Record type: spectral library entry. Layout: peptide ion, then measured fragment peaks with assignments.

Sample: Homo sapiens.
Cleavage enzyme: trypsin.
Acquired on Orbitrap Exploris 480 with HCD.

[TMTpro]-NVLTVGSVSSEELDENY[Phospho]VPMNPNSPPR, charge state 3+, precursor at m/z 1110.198
[102.055, 3] immonium E
[114.127, 5]
[136.075, 3] immonium Y
[175.119, 4] y1
[201.105, 3]
[212.102, 3] int(NP)
[216.042, 3] immonium Y(ph)
[286.103, 4]
[343.143, 5] int(PMN)
[352.198, 6] y3-NH3
[358.079, 9] int(NY[Phospho])
[358.161, 3] int(ELD)
[359.119, 4] int(DEN)
[366.732, 4]
[369.224, 20] y3
[407.261, 8]
[419.257, 8] b1
[444.777, 3]
[456.256, 5] y4
[469.111, 6] int(ENY[Phospho]-H2O)
[479.288, 8]
[487.122, 5] int(ENY[Phospho])
[488.293, 4]
[490.330, 4] a2
[505.247, 5] y9²⁺
[518.325, 12] b2
[528.822, 8]
[602.148, 10] int(DENY[Phospho])
[609.286, 3]
[631.408, 26] b3
[641.268, 3] int(PMNPNS)
[667.351, 41] y6
[714.445, 9] b4-H2O
[732.455, 27] b4
[771.339, 3]
[781.393, 11] y7
[813.513, 10] b5-H2O
[831.523, 19] b5
[888.544, 7] b6
[957.566, 12] b7-H2O
[975.578, 15] b7
[991.474, 3] y9-H2O
[992.458, 4] y9-NH3
[998.989, 4]
[1009.485, 100] y9
[1056.635, 13] b8-H2O
[1074.646, 14] b8
[1108.553, 18] y10
[1144.673, 3]
[1161.678, 9] b9
[1230.701, 3] b10-H2O
[1248.710, 3] b10
[1351.584, 3] y11
[1352.586, 3] y11 isotope
[1359.742, 3] b11-H2O
[1377.753, 3] b11
[1405.646, 4]
[1465.629, 6] y12
[1506.793, 8] b12
[1619.878, 3] b13
[1709.697, 4] y14
[1734.908, 3] b14
[1864.952, 4]
[3234.850, 3]
Certainty: 99%

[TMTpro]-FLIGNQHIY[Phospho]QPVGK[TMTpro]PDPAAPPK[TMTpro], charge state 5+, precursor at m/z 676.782
[101.071, 8] immonium Q
[102.055, 5]
[110.071, 28] immonium H
[120.081, 5] immonium F
[136.076, 6] immonium Y
[141.102, 12] int(PA-CO)
[152.093, 4]
[169.097, 15] int(PA)
[169.134, 5]
[213.087, 7] int(PD)
[240.135, 7] int(PAA)
[274.691, 39] y2²⁺
[305.215, 7] intact tag
[310.140, 6] int(PDP)
[323.217, 100] y3²⁺
[334.701, 4]
[381.177, 8] int(PDPA)
[388.288, 12]
[451.320, 22] y1
[489.291, 5]
[543.823, 17]
[548.373, 73] y2
[557.821, 34] b7²⁺
[565.367, 12] b2
[590.348, 5]
[614.364, 22] b8²⁺
[617.396, 4]
[645.426, 31] y3
[668.394, 7]
[678.451, 6] b3
[686.453, 10] int(PVGK[TMTpro])
[702.410, 12] int(GK[TMTpro]PD)
[716.464, 4] y4
[735.878, 30] b9²⁺
[744.390, 6]
[744.892, 7]
[752.758, 6]
[756.415, 8]
[757.082, 4]
[762.089, 43] b14³⁺
[767.462, 5]
[785.909, 7]
[799.907, 63] b10²⁺
[827.107, 4]
[832.447, 6]
[832.783, 34] b16³⁺
[849.517, 5] b5
[856.486, 4]
[870.503, 7]
[879.482, 6]
[888.812, 5] b18³⁺
[889.146, 18]
[897.968, 8] b12²⁺
[898.533, 10] int(PVGK[TMTpro]PD)
[912.490, 4] b19³⁺
[912.825, 10] b19³⁺ isotope
[941.542, 5]
[977.575, 20] b6
[983.537, 4]
[1066.622, 9]
[1114.635, 8] b7
[1137.661, 4]
[1143.129, 6]
[1168.104, 5]
Certainty: 99%